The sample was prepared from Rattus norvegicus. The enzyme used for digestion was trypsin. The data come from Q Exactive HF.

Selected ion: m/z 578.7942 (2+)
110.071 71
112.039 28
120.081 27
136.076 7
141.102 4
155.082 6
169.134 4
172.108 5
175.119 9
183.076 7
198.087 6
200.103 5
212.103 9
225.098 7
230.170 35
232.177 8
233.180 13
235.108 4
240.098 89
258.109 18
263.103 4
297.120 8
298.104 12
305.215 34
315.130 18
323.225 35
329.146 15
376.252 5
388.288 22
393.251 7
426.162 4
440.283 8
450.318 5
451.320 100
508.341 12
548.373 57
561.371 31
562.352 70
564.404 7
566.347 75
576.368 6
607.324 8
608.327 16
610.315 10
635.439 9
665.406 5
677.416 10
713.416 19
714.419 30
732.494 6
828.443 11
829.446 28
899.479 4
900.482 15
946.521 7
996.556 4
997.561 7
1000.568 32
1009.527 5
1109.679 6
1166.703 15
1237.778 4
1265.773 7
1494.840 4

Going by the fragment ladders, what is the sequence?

Precursor m/z 578.7942 at 2+ works out to 1155.574 Da neutral mass.

y ions, from the C-terminus, starting at water plus a proton (19.018):
y1 451.320: +432.302 = K(+304.21)
y2 566.347: +115.027 = D
y3 713.416: +147.069 = F
y4 828.443: +115.027 = D
y5 899.479: +71.036 = A
From the last y ion up to MH+: 257.10 = a gap that fits A + W, or C(+57.02) + P, or E + Q (order open)

The b-ion series, read from the N-terminus, with a start of 1.007 (one proton):
b2 258.109: +257.102 = a gap that fits A + W, or C(+57.02) + P, or E + Q (order open)
b3 329.146: +71.037 = A

These singly charged ions give only part of the sequence: [257.102]ADFDK[+304.2071].

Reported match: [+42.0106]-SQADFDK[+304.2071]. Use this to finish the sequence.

257.102 = [+42.0106]-SQ (calculated 257.101)
Calculated mass 1155.573 Da; observed 1155.574 Da.

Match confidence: near certain
Explained peaks: 451.32: y1 +K[+304.2071]; 566.35: y2 +D; 713.42: y3 +F; 828.44: y4 +D; 899.48: y5 +A; 258.11: b2 +[+42.0106]-SQ; 329.15: b3 +A; 1009.53: y6-H2O; 240.10: b2-H2O; 426.16: b4-H2O; 315.13: internal QAD; 120.08: Imm-F; 305.22: intact tag